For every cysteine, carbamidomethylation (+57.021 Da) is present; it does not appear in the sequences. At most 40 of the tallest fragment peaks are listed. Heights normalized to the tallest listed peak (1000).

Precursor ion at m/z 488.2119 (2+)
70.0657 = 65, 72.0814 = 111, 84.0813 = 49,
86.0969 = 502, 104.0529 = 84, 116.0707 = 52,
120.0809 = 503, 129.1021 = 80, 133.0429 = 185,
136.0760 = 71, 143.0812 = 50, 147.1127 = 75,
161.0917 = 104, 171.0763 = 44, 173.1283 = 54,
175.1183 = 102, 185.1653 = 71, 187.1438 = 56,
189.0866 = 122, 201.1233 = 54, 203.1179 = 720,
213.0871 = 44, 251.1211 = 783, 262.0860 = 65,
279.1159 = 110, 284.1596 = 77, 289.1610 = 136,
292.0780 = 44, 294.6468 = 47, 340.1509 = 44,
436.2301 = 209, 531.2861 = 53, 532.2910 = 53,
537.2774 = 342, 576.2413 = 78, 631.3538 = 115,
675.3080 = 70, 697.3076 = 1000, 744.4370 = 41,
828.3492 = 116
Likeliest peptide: FMCTFGGR (confidence 99%)
Molecular formula: C42H62N12O11S2
Monoisotopic mass: 974.4102 Da
Mass error: -1.0 ppm
Peak annotations:
ion	m/z
y1	175.1183
y3	289.1610
y4	436.2301
y5	537.2774
y6	697.3076
y7	828.3492
b2	279.1159
y6-H2O²⁺	340.1509
a2	251.1211
int CT	262.0860
int MC	292.0780
imm(M)	104.0529
imm(F)	120.0809
imm(C(cam))	133.0429

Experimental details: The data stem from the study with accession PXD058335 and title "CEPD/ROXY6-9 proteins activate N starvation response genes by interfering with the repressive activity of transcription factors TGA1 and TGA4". This one is from Arabidopsis thaliana. Proximity labeling (TurboID) was used to identify proteins near the glutaredoxin-like protein ROXY9/CEPD in Arabidopsis roots, to understand how CEPDs activate nitrogen starvation response genes through TGA1/TGA4 transcription factors. Roots from UBQ10:HA2-TurboID-ROXY9 lines (cepd quadruple mutant background) and a UBQ10:HA2-TurboID control line, grown under full-nutrition or full-to-low nitrogen transfer regimes, were biotin-labeled in 4 independent experiments. Experimental condition: strain: Col-0; material: root; treatment: biotin 150 µM, 1 h; extract: streptavidin pull-down of biotinylated proteins. The peptides result from digestion with trypsin. The instrument used was Q Exactive HF. Note that fragments of known charge are reported as if singly charged.